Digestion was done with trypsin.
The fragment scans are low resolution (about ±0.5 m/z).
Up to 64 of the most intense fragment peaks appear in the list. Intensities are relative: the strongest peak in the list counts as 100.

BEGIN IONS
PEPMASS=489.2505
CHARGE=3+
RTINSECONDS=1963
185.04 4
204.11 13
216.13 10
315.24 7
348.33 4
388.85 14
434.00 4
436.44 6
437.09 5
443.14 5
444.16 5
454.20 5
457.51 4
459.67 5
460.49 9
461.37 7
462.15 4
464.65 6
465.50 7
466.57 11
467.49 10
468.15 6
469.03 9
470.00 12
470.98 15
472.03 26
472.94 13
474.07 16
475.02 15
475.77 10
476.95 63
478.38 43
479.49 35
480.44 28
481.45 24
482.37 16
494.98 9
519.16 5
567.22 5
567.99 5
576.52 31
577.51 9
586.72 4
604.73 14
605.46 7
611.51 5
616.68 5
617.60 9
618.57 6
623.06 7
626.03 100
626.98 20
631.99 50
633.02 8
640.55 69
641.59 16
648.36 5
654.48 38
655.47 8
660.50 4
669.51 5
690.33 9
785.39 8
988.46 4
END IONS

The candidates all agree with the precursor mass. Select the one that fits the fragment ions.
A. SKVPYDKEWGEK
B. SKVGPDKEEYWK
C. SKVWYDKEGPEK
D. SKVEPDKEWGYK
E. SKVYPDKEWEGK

E (SKVYPDKEWEGK). Tally of matched b and y ions: 11 for A, 8 for B, 8 for C, 8 for D and 16 for E.

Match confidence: almost certain
Assigned peaks:
y2	204.11
y4	519.16
y5	648.36
y6++	388.85
y8	988.46
y8++	494.98
y9++	576.52
y10++	626.03
y11+++	460.49
b2	216.13
b4	478.38
b6	690.33
b8++	474.07
b10++	631.99
b11++	660.50